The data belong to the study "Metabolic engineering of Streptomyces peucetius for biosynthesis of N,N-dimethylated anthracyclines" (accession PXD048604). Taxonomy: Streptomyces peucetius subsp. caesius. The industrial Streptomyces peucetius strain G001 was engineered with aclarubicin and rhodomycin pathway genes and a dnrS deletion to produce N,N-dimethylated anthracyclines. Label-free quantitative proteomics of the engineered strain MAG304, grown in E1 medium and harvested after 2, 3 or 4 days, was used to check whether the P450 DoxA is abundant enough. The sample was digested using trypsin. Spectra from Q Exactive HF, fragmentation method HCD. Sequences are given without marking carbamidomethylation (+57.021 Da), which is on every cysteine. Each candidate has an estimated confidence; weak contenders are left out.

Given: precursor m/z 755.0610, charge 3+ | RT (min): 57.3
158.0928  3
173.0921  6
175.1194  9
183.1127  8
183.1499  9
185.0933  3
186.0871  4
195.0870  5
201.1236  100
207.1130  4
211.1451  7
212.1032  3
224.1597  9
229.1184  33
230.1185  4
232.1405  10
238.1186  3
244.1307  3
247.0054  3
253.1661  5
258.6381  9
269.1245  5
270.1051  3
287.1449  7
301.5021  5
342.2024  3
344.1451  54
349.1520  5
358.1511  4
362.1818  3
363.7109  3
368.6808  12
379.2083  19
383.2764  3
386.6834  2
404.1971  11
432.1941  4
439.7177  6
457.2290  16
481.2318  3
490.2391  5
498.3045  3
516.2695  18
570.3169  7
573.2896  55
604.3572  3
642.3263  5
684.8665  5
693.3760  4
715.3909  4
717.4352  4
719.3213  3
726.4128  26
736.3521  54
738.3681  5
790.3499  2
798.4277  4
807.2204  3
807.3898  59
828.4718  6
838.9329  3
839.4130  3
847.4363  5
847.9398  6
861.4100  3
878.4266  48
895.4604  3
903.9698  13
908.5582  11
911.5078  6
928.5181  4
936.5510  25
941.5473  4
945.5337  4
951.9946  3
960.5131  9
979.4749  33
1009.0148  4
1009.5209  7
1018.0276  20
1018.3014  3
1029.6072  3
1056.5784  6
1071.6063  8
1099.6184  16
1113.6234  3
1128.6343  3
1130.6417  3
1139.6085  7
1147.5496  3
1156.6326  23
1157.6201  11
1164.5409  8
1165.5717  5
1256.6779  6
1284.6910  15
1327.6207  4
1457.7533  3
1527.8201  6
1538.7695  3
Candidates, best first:
1) DLDLLRPIYGQTAAYGHFGR, probability 99%
Chemical formula: C103H155N29O29
Theoretical neutral mass: 2262.1546 Da
Share of listed intensity explained: 83%
Cleavages seen: 17 of 19
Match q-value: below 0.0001
From protein: S-adenosylmethionine synthase (samII, Q05H71)
Residues: 361-380
Residues the ladder does not order: D1-L2, P7-I8
Marked peaks:
y1 175.12
y2 232.14
y3 379.21
y4 516.27
y4^2 258.64
y5 573.29
y5^2 287.14
y6 736.35
y6^2 368.68
y7 807.39
y7^2 404.20
y8 878.43
y8^2 439.72
y9 979.47
y9^2 490.24
y11 1164.54
y12 1327.62
y15^2 847.44
y16^2 903.97
y17^2 960.51
y18^2 1018.03
b2 229.12
b3 344.15
b4 457.23
b5 570.32
b6 726.41
b6^2 363.71
b8 936.55
b9 1099.62
b10 1156.63
b11 1284.69
b12^2 693.38
b14 1527.82
y1-NH3 158.09
y3-NH3 362.18
y6-NH3 719.32
y8-NH3 861.41
y9-H2O^2 481.23
y16-NH3^2 895.46
y17-NH3^2 951.99
y18-H2O^2 1009.01
y18-NH3^2 1009.52
b10-NH3 1139.61
b12-NH3^2 684.87
a2 201.12
a8 908.56
a10 1128.63
int(TA) 173.09
int(PI-CO) 183.15
int(GQ) 186.09
int(GH) 195.09
int(PI) 211.15
int(TAA) 244.13
int(LDL) 342.20
int(YGQ) 349.15
int(YGH) 358.15
int(LLR) 383.28
int(DLLR) 498.30
y15^2+i 847.94